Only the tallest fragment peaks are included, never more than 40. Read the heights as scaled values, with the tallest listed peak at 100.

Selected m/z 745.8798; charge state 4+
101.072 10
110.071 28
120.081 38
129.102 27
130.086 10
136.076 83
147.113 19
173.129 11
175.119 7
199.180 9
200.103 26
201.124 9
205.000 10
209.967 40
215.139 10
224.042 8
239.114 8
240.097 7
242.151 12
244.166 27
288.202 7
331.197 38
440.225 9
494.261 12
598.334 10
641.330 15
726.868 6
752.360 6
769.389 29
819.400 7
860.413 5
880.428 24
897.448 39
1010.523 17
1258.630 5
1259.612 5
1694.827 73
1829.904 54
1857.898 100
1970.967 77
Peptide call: RAIEAGFDGVEIHGANGYLIQQFYSPK
Confidence: 0.99
Lower-ranked matches: none
Formula: C136H202N36O40; Calculated monoisotopic mass: 2979.4879 Da; Bonds covered: 14 of 26; Source protein: Probable NADH-dependent flavin oxidoreductase YqiG (yqiG, P54524)
What each peak is: imm(Q) (101.072) | imm(H) (110.071) | imm(F) (120.081) | y1-18 (129.102) | y1-17 (130.086) | imm(Y) (136.076) | y1 (147.113) | internal-IQ (242.151) | y2 (244.166) | y3 (331.197) | y7-18^2 (440.225) | y4 (494.261) | b6 (598.334) | y5 (641.330) | b14^2 (726.868) | y6-17 (752.360) | y6 (769.389) | b16^2 (819.400) | y7-17 (880.428) | y7 (897.448) | y8 (1010.523) | b12 (1258.630) | b17 (1694.827) | a18 (1829.904) | b18 (1857.898) | b19 (1970.967)

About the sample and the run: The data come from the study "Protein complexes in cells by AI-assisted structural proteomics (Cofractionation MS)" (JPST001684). Organism: Bacillus subtilis subsp. subtilis str. 168. Sample conditions: strain: 168. Protein cleavage by trypsin. Acquisition was done on Q Exactive.